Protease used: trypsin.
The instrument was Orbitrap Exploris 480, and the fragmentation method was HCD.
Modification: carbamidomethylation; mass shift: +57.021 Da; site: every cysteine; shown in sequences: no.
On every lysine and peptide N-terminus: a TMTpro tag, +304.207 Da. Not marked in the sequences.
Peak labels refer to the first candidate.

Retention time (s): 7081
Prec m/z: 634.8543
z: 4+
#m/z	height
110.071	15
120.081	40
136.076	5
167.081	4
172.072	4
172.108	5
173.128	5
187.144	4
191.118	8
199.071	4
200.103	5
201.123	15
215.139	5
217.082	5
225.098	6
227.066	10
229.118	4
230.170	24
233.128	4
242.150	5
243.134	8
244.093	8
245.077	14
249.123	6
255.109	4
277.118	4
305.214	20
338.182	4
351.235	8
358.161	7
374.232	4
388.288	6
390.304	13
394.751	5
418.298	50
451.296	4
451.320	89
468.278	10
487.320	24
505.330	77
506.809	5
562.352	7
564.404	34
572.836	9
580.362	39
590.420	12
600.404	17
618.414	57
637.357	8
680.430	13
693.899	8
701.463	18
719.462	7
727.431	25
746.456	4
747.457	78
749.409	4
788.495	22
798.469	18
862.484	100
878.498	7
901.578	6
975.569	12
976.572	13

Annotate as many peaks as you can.
y1+ at 451.320 | b4+ at 747.457 | b2+ at 505.330 | b3+ at 618.414 | b1+ at 418.298 | y2+ at 564.404 | b2-H2O+ at 487.320 | y4+ at 788.495 | whole tag at 305.214 | y3+ at 701.463 | b3-H2O+ at 600.404 | H immonium at 110.071 | int(SI) at 201.123 | int(ED) at 245.077 | a1+ at 390.304 | a3+ at 590.420 | int(ED-H2O) at 227.066 | y7++ at 572.836 | int(DQ) at 244.093 | y3++ at 351.235 | int(IE) at 243.134 | y8++ at 637.357 | y9++ at 693.899 | b5+ at 878.498 | int(LED) at 358.161 | a4+ at 719.462 | int(SH) at 225.098 | y5+ at 901.578 | y4++ at 394.751 | int(QL) at 242.150 | int(TL) at 215.139 | int(ED-CO) at 217.082 | y6-NH3++ at 506.809 | int(SI-CO) at 173.128 | int(TL-CO) at 187.144 | int(LSH) at 338.182 | y5++ at 451.296 | int(NG) at 172.072

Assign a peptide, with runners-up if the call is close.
{"ISIEMNGTLEDQLSHLK": "near certain, 99%"}

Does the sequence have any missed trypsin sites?
Count: 0.

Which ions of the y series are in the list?
y1, y2, y3, y4, y5, y7, y8 and y9.

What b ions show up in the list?
b1, b2, b3, b4 and b5.

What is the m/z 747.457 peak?
The ion observed at m/z 747.457 is b4+. It represents the first 4 residues (ISIE), charge 1+.